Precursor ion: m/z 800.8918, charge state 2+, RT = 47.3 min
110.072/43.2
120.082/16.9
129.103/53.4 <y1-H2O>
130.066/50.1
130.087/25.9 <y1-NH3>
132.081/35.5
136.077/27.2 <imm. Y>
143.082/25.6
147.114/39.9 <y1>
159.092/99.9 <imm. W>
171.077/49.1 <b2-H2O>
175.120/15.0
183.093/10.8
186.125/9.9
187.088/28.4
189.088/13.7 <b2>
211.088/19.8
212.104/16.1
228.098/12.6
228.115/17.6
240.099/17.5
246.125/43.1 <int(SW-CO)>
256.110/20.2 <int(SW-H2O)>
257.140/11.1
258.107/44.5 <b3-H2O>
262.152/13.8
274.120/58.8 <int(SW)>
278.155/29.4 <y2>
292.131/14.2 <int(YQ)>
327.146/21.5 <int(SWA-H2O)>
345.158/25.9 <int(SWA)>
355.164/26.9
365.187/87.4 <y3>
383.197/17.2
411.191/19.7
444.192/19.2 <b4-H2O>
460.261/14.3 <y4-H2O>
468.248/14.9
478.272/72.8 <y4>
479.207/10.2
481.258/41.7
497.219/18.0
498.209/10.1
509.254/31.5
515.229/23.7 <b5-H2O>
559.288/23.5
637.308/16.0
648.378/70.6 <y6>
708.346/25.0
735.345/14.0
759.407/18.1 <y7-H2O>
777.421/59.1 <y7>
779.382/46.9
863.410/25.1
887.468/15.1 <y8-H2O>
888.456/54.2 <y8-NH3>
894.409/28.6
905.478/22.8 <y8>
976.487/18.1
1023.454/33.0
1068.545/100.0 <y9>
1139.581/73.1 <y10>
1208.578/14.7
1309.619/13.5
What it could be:
  STSWAYQEGILSMK (0.99)
Modified residues: none; Calculated monoisotopic mass: 1599.7603 Da; Mass error: +5.5 ppm; Taxon: Homo sapiens

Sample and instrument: The sample material stems from Homo sapiens. Ion dissociation was performed by HCD.